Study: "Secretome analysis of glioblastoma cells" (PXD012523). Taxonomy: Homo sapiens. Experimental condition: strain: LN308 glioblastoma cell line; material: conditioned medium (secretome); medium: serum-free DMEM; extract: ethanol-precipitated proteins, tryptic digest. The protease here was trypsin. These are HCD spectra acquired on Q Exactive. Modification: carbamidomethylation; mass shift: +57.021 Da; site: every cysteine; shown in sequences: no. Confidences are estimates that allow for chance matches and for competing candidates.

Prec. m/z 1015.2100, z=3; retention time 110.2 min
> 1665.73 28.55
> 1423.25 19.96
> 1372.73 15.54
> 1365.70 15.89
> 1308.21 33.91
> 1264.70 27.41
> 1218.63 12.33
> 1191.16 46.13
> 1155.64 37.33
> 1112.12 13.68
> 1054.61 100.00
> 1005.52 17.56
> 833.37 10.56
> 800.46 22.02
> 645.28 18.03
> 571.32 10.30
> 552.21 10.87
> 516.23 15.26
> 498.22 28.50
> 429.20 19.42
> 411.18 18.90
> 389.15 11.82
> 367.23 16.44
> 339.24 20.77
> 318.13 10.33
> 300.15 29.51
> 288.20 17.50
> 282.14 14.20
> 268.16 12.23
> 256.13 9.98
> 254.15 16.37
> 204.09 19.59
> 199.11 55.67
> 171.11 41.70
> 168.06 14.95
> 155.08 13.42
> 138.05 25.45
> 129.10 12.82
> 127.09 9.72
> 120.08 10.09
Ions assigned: 288.20 (y_2 +IR) | 571.32 (y_5 +GPE) | 800.46 (y_7 +TK) | 1054.61 (y_19(2+)) | 1112.12 (y_20(2+) +D) | 1155.64 (y_21(2+) +S) | 1191.16 (y_22(2+) +A) | 1264.70 (y_23(2+) +F) | 1308.21 (y_24(2+) +S) | 1372.73 (y_25(2+) +E) | 1423.25 (y_26(2+) +T) | 199.11 (b_2 +(+26.02)-TA) | 300.15 (b_3 +T) | 429.20 (b_4 +E) | 516.23 (b_5 +S) | 282.14 (b_3-H2O) | 411.18 (b_4-H2O) | 498.22 (b_5-H2O) | 645.28 (b_6-H2O) | 171.11 (a_2) | 127.09 (int. GP-CO) | 155.08 (int. GP) | 268.16 (int. PVA) | 318.13 (int. TES) | 367.23 (int. PVAV) | 120.08 (Imm-F)
Peptide call: (+26.02)-TATESFASDPILYRPVAVALDTKGPEIR
ID confidence: 40%
Neutral mass: 3042.608 Da